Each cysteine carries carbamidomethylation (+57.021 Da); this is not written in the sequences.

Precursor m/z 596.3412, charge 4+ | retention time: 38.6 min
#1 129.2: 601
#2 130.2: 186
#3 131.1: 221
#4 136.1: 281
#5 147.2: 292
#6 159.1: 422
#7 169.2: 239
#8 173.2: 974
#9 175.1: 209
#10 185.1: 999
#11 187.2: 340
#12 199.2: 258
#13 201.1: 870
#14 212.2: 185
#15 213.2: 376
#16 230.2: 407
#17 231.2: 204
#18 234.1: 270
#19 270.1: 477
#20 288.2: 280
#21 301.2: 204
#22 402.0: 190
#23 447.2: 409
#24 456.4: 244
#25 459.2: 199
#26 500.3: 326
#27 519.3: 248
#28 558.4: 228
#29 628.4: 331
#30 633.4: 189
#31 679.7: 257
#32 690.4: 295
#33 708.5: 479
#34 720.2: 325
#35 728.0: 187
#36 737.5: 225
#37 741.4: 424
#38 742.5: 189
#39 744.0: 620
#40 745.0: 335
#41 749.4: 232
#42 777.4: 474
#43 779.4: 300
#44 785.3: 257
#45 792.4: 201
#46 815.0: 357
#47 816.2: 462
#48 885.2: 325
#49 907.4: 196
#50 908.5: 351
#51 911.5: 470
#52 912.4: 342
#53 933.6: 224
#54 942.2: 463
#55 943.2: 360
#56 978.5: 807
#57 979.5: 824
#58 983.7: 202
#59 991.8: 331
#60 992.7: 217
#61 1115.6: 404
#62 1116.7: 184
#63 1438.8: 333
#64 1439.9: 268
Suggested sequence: LSSLVNTTKPIIGFGLLQHESK (99%)
Modifications: none
Monoisotopic mass: 2381.3318 Da
Assignments: a2+ (173.2); b2+ (201.1); y1-H2O+ (129.2); y8+ (911.5); b18++ or y17++ (942.2); y6+ (741.4); y10+ (1115.6); y8+ isotope (912.4); y13+ (1438.8); y5+ (628.4); y18++ (991.8); y4+ (500.3); y13++ (720.2); y16++ (885.2); y1+ (147.2); b3+ (288.2); y2+ (234.1); y13+ isotope (1439.9); y8++ (456.4); y10++ (558.4); y6+ isotope (742.5); y10+ isotope (1116.7)

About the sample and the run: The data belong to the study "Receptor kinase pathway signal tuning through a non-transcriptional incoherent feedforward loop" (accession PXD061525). Taxon: Arabidopsis thaliana. Enzymatic digestion was performed using trypsin. Instrument = Orbitrap Fusion. Fragments were measured at unit resolution, so match them within 0.5 m/z.